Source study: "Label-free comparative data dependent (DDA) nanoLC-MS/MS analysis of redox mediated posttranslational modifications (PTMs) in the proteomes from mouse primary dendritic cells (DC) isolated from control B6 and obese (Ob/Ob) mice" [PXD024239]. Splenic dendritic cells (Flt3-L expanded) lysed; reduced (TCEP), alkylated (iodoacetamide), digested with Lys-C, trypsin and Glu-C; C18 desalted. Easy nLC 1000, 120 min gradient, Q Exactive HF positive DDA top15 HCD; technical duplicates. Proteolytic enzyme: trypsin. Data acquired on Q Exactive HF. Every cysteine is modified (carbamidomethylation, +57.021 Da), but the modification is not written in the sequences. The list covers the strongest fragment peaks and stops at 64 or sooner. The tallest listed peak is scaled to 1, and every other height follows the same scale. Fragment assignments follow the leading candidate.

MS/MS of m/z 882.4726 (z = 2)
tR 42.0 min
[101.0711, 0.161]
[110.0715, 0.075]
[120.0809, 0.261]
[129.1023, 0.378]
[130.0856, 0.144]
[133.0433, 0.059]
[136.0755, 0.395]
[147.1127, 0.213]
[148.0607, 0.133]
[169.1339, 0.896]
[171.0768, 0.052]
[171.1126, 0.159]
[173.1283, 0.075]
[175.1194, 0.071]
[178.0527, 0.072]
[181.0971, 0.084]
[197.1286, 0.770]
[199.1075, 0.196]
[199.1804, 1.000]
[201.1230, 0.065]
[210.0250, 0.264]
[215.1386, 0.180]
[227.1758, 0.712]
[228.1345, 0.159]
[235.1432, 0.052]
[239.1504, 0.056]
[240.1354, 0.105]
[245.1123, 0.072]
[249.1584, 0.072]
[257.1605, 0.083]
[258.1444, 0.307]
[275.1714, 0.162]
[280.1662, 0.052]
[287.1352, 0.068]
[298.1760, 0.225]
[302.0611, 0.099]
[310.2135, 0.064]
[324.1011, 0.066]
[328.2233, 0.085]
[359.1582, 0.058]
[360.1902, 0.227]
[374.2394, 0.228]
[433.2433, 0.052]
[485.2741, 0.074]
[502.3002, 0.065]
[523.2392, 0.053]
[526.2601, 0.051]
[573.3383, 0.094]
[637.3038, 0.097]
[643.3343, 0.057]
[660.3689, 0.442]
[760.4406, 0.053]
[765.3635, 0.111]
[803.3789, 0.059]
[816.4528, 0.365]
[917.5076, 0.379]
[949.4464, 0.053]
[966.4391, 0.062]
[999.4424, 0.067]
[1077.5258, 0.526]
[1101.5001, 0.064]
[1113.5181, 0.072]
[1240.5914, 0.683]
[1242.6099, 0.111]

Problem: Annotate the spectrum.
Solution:
| m/z | ion |
|---|---|
| 199.1804 | a2 |
| 169.1339 | internal-PV-CO |
| 197.1286 | internal-PV |
| 227.1758 | b2 |
| 1240.5914 | y11 |
| 1077.5258 | y10 |
| 660.3689 | y6 |
| 136.0755 | imm. Y |
| 917.5076 | y9 |
| 129.1023 | y1-H2O |
| 816.4528 | y8 |
| 258.1444 | y2-NH3 |
| 374.2394 | y3 |
| 360.1902 | internal-PVY |
| 298.1760 | internal-TPV |
| 147.1127 | y1 |
| 199.1075 | internal-TP |
| 215.1386 | internal-IT |
| 275.1714 | y2 |
| 101.0711 | imm. Q |
| 171.1126 | internal-TP-CO |
| 228.1345 | internal-QV |
| 130.0856 | y1-NH3 |
| 573.3383 | y5 |
| 328.2233 | b3 |
| 181.0971 | internal-TP-H2O |
| 257.1605 | y2-H2O |
| 485.2741 | y4-NH3 |
| 287.1352 | internal-SAQ |
| 324.1011 | internal-YC |
| 502.3002 | y4 |
| 310.2135 | b3-H2O |
| 133.0433 | imm. C(cam) |
| 643.3343 | y6-NH3 |
| 280.1662 | internal-TPV-H2O |

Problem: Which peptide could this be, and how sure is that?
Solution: LITPVYCTGVSAQVQK
How sure: 0.99

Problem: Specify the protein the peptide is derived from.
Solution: Calpain-1 catalytic subunit (Capn1, O35350), residues 5 to 20.

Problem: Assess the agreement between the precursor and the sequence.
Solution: The calculated m/z is 882.4717, so the error is +1.1 ppm.

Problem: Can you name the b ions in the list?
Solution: b2 and b3.

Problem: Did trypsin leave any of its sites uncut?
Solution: No, none.